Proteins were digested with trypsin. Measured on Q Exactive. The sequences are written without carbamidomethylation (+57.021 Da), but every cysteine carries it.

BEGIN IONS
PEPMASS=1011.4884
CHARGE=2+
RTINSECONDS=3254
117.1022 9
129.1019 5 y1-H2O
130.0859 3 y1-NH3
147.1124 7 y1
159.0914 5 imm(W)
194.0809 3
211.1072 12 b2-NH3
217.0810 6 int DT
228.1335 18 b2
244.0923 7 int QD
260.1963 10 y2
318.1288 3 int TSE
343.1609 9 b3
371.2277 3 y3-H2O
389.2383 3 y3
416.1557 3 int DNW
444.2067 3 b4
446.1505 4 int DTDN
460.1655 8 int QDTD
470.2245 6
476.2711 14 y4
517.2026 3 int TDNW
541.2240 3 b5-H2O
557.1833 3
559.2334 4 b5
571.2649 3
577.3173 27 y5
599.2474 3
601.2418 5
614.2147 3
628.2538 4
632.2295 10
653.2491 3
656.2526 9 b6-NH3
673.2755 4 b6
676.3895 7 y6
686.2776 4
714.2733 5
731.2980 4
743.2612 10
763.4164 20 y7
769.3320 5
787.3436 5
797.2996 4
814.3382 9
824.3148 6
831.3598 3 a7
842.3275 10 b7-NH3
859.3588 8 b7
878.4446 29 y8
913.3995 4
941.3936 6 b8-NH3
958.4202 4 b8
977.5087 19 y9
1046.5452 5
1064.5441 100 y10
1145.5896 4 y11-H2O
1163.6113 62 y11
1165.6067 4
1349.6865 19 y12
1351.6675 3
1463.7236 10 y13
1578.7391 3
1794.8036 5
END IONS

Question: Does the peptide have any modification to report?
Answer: None to report.

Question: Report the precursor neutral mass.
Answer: 2020.962 Da, i.e. (m/z − 1.00728) × 2.

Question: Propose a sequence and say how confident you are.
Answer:
* VQDTDNWVSVDSVTSEIK, very high

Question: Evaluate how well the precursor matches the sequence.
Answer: The calculated m/z equals 1011.4867; accordingly, the error equals +1.6 ppm.